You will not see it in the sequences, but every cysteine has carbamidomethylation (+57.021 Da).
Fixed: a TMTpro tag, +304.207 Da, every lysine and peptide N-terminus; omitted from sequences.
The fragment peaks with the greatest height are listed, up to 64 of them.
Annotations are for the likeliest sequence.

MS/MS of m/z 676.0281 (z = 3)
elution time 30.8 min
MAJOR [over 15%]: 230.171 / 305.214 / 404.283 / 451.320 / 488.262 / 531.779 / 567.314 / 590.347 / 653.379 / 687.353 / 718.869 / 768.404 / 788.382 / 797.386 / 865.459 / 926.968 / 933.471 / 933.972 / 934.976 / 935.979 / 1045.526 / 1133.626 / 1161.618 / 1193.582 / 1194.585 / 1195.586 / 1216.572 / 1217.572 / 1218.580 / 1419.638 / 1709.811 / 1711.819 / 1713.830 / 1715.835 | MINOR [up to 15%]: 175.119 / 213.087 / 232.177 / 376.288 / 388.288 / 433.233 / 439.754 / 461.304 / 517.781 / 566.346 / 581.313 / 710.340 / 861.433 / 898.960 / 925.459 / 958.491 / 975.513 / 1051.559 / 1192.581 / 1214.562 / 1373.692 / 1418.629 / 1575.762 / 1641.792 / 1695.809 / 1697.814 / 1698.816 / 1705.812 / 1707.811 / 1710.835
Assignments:
m/z 451.320: y1 +K
m/z 566.346: y2 +D
m/z 653.379: y3 +S
m/z 768.404: y4 +D
m/z 865.459: y5 +P
m/z 433.233: y5²⁺
m/z 1051.559: y7 +SV
m/z 718.869: y10²⁺ +NRD
m/z 404.283: b1 +V
m/z 461.304: b2 +G
m/z 590.347: b3 +E
m/z 975.513: b6 +NRD
m/z 488.262: b6²⁺
m/z 531.779: b7²⁺ +S
m/z 1161.618: b8 +V
m/z 581.313: b8²⁺
m/z 1373.692: b10 +PD
m/z 687.353: b10²⁺
m/z 1575.762: b12 +SD
m/z 788.382: b12²⁺
m/z 958.491: b6-NH3
m/z 1045.526: b7-NH3
m/z 376.288: a1
m/z 1133.626: a8
m/z 305.214: whole tag
Best candidate: VGENRDSVPDSDK
P(correct): 99%
Modifications: only the fixed ones | Calculated mass: 2025.0624 Da | Explained intensity: 44% | Backbone bonds with an ion: 10 of 12 | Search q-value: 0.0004 | Order taken from the database: N4-D6

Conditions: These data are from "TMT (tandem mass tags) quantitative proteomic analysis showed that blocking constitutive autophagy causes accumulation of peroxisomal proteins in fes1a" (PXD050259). This one is from Arabidopsis thaliana. The study asks how autophagy contributes to acquired thermotolerance in Arabidopsis lacking the HSP70 co-chaperone FES1a. atg7 and atg7 fes1a seedlings were heat-acclimated, exposed to lethal heat stress and allowed to recover for 24 h, with unstressed seedlings as controls, in three biological replicates. Proteomes were compared by TMT quantitative proteomics. Sample conditions: material: seedlings; medium: MS solid medium. Digestion of the proteins employed trypsin. The peptide ions were fragmented by HCD; the mass spectrometer was Q Exactive HF.